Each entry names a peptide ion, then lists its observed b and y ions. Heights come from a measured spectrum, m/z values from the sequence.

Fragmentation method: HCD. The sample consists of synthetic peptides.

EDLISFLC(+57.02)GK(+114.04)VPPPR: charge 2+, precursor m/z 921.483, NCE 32
175.119(40)(y1)  245.077(230)(b2)  272.172(40)(y2)  358.161(260)(b3)  369.224(120)(y3)  466.277(999)(y4)  471.245(60)(b4)  512.771(20)(y8^2)  558.277(20)(b5)  565.346(100)(y5)
705.345(60)(b6)  807.484(30)(y6)  818.429(20)(b7)  864.505(270)(y7)  1024.536(420)(y8)  1137.620(330)(y9)  1277.620(20)(b10)  1284.688(190)(y10)  1371.720(559)(y11)  1484.804(60)(y12)

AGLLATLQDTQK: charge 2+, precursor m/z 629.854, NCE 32
129.066(30)(b2)  147.113(110)(y1)  242.150(999)(b3)  275.171(80)(y2)  355.234(180)(b4)  376.219(210)(y3)  417.222(20)(y7^2)  426.271(70)(b5)  491.246(220)(y4)  527.319(40)(b6)
619.305(250)(y5)  732.389(300)(y6)  833.436(679)(y7)  904.473(869)(y8)  1017.557(240)(y9)

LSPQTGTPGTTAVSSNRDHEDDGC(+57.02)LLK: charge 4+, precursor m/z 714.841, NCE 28
147.113(121)(y1)  201.123(190)(b2)  260.197(69)(y2)  543.748(52)(y9^2)  582.269(103)(y15^3)  590.333(138)(y5)  605.948(86)(y16^3)  639.630(155)(y17^3)  679.312(52)(y11^2)  705.360(138)(y6)
724.671(723)(y20^3)  736.333(52)(y12^2)  758.354(103)(y21^3)  777.361(52)(y22^3)  779.849(155)(y13^2)  811.043(155)(y23^3)  820.387(103)(y7)  823.365(999)(y14^2)  853.729(69)(y24^3)  872.900(775)(y15^2)
886.080(224)(y25^3)  908.418(431)(y16^2)  915.091(69)(y26^3)  949.430(86)(y8)  958.942(241)(y17^2)  1009.466(103)(y18^2)  1037.977(121)(y19^2)  1086.488(327)(y9)  1216.061(52)(y23^2)

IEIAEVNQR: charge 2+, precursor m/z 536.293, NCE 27
175.119(30)(y1)  243.134(999)(b2)  303.178(20)(y2)  356.218(140)(b3)  358.688(20)(y6^2)  415.230(120)(y7^2)  417.220(140)(y3)  427.255(40)(b4)  479.751(10)(y8^2)  516.289(220)(y4)
556.298(20)(b5)  645.331(390)(y5)  716.369(809)(y6)  829.453(909)(y7)  958.495(170)(y8)

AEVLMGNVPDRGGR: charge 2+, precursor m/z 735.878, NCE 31
175.119(360)(y1)  201.087(529)(b2)  289.162(110)(y3)  300.155(839)(b3)  413.239(150)(b4)  445.263(899)(y4)  464.241(100)(y9^2)  586.304(150)(y11^2)  635.838(999)(y12^2)  657.343(130)(y6)
715.344(240)(b7)  814.413(270)(b8)  927.476(110)(y9)

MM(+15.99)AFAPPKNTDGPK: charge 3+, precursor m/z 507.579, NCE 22
147.113(10)(y1)  279.083(200)(b2)  301.187(150)(y3)  350.120(50)(b3)  428.730(10)(y8^2)  477.256(240)(y9^2)  497.189(20)(b4)  512.775(100)(y10^2)  568.226(80)(b5)  586.309(140)(y11^2)
610.776(80)(b11^2)  621.828(999)(y12^2)  631.305(60)(y6)  695.345(450)(y13^2)  759.400(20)(y7)  856.452(40)(y8)  953.505(30)(y9)

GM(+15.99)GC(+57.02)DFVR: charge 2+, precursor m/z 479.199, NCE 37
175.119(420)(y1)  205.064(140)(b2)  262.086(30)(b3)  274.187(150)(y2)  421.256(490)(y3)  536.283(390)(y4)  696.313(170)(y5)  753.335(999)(y6)

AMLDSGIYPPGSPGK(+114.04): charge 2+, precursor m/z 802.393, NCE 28
203.085(100)(b2)  261.156(30)(y1)  316.169(20)(b3)  318.177(20)(y2)  415.230(320)(y3)  431.196(40)(b4)  502.262(30)(y4)  518.228(20)(b5)  559.283(20)(y5)  575.249(80)(b6)
656.336(110)(y6)  688.333(90)(b7)  753.389(999)(y7)  851.397(70)(b8)  916.452(280)(y8)  948.450(10)(b9)  1029.536(20)(y9)  1086.558(50)(y10)  1173.590(40)(y11)  1189.556(30)(b12)
1288.617(40)(y12)  1401.701(20)(y13)

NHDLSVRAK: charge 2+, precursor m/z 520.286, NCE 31
147.113(80)(y1)  252.109(639)(b2)  367.136(180)(b3)  374.251(20)(y3)  447.233(60)(b8^2)  463.264(440)(y8^2)  473.319(70)(y4)  480.220(40)(b4)  560.352(260)(y5)  673.436(480)(y6)
788.462(999)(y7)

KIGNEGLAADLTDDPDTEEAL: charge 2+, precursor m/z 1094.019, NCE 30
132.102(333)(y1)  203.139(354)(y2)  242.186(83)(b2)  299.208(62)(b3)  332.182(125)(y3)  413.251(104)(b4)  461.224(83)(y4)  542.293(312)(b5)  562.272(83)(y5)  592.320(104)(b12^2)
599.315(208)(b6)  707.346(125)(b14^2)  712.399(999)(b7)  755.873(62)(b15^2)  774.352(770)(y7)  783.436(770)(b8)  813.386(104)(b16^2)  854.473(874)(b9)  863.910(208)(b17^2)  889.379(83)(y8)
928.431(104)(b18^2)  969.500(812)(b10)  992.953(146)(b19^2)  1082.584(603)(b11)  1183.632(250)(b12)  1298.659(354)(b13)  1413.686(791)(b14)

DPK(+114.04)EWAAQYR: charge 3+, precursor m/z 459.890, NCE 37
175.119(460)(y1)  213.087(70)(b2)  338.182(360)(y2)  455.225(130)(b3)  466.241(519)(y3)  537.278(999)(y4)  584.267(90)(b4)  608.315(529)(y5)  794.394(130)(y6)  923.437(70)(y7)

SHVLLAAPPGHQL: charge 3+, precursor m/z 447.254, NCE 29
132.102(170)(y1)  225.098(210)(b2)  260.160(60)(y2)  276.150(40)(y5^2)  311.190(40)(b6^2)  324.167(400)(b3)  324.677(989)(y6^2)  360.195(30)(y7^2)  397.219(180)(y3)  437.251(370)(b4)
454.241(70)(y4)  550.335(430)(b5)  551.294(909)(y5)  621.372(849)(b6)  648.346(999)(y6)  692.409(360)(b7)  719.383(40)(y7)

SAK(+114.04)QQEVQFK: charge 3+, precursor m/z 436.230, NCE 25
147.113(170)(y1)  159.076(420)(b2)  201.111(60)(b3^2)  261.158(40)(y4^2)  265.140(230)(b4^2)  294.181(420)(y2)  329.169(80)(b5^2)  389.708(40)(y6^2)  393.691(70)(b6^2)  401.214(320)(b3)
422.240(370)(y3)  443.225(30)(b7^2)  453.738(30)(y7^2)  521.308(999)(y4)  529.273(260)(b4)  574.807(490)(y8^2)  610.325(70)(y9^2)  650.351(799)(y5)  657.331(100)(b5)  778.409(330)(y6)
786.374(90)(b6)  906.468(90)(y7)  1013.501(20)(b8)